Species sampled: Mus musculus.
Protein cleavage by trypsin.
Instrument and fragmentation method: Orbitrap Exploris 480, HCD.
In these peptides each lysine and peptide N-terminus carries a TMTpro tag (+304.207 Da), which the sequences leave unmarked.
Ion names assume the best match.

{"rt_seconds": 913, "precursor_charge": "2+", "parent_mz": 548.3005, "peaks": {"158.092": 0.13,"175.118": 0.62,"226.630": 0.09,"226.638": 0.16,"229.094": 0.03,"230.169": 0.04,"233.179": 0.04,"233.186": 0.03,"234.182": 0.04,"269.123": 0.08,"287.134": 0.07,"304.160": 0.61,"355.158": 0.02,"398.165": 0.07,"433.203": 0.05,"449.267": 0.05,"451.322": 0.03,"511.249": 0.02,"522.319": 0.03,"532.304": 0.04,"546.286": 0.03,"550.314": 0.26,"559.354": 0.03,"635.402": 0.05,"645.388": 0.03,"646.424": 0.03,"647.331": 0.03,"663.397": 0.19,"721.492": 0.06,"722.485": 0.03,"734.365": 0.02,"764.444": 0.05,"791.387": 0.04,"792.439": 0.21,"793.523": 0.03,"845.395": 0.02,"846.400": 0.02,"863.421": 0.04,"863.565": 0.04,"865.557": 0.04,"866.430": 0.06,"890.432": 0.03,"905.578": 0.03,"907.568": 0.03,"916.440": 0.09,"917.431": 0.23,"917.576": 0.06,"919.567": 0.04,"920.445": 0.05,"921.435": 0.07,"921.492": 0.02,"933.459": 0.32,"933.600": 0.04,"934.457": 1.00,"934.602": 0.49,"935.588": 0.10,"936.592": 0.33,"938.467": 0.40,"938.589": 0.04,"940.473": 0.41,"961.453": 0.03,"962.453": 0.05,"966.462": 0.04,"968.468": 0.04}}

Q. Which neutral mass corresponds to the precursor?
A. 1094.586 Da, the result of (m/z minus 1.00728) times 2.

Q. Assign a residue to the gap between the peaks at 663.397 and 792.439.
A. Gap 129.042: glutamate (E), residue mass 129.043.

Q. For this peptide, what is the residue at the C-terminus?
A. Arginine, R.

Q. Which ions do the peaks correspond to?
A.
175.118 → y1 +R
304.160 → y2 +E
433.203 → y3 +E
546.286 → y4 +L
647.331 → y5 +T
734.365 → y6 +S
449.267 → b2 +GS
550.314 → b3 +T
663.397 → b4 +L
792.439 → b5 +E
158.092 → y1-NH3
287.134 → y2-NH3
532.304 → b3-H2O
645.388 → b4-H2O
522.319 → a3
635.402 → a4
764.444 → a5

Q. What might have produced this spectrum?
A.
1) GSTLEER (0.99)

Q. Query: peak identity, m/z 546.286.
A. At m/z 546.286 the ion is y4, which denotes the last 4 residues (LEER), charge 1+.

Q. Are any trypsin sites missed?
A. Missed cleavages: none.